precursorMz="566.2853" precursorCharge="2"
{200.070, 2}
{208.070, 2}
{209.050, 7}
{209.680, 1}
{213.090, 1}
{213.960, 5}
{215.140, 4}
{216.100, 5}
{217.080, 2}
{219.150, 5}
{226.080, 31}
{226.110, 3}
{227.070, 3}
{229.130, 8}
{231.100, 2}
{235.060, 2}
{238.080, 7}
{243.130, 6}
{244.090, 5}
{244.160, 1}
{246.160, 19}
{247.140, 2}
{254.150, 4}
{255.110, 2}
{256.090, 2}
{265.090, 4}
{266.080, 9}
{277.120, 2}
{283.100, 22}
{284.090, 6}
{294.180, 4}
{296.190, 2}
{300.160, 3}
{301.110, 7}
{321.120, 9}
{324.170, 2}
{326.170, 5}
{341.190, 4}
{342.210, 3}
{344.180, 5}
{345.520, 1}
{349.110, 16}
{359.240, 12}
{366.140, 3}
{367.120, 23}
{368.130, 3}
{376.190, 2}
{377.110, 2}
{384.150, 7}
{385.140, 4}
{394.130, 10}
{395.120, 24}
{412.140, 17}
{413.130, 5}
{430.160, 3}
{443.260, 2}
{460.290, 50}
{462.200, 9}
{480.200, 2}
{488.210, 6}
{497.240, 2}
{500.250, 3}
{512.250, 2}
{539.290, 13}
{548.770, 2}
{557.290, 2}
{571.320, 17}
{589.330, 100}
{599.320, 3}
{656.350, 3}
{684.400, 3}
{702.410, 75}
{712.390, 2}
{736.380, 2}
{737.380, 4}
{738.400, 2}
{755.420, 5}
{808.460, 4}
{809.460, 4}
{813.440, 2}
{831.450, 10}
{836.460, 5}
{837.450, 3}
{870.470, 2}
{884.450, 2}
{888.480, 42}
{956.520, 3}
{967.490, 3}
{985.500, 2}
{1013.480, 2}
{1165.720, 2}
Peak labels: 246.160 [y2+], 359.240 [y3+], 460.290 [y4+], 589.330 [y5+], 702.410 [y6+], 831.450 [y7+], 888.480 [y8+], 244.090 [b2+], 301.110 [b3+], 430.160 [b4+], 229.130 [y2-NH3+], 342.210 [y3-NH3+], 443.260 [y4-NH3+], 571.320 [y5-H2O+], 684.400 [y6-H2O+], 813.440 [y7-H2O+], 870.470 [y8-H2O+], 985.500 [y9-NH3+], 226.080 [b2-H2O+], 227.070 [b2-NH3+], 283.100 [b3-H2O+], 284.090 [b3-NH3+], 412.140 [b4-H2O+], 413.130 [b4-NH3+], 216.100 [a2+], 557.290 [p-H2O++], 215.140 [TI internal], 326.170 [IET-H2O internal], 344.180 [IET internal]
Best candidate: ENGEIETIAR
How sure: secure
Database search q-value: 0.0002; Cleavage: one end was not made by the enzyme

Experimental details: The sample under study is from Rattus norvegicus. The digestion used trypsin. These spectra were measured on Q Exactive HF-X.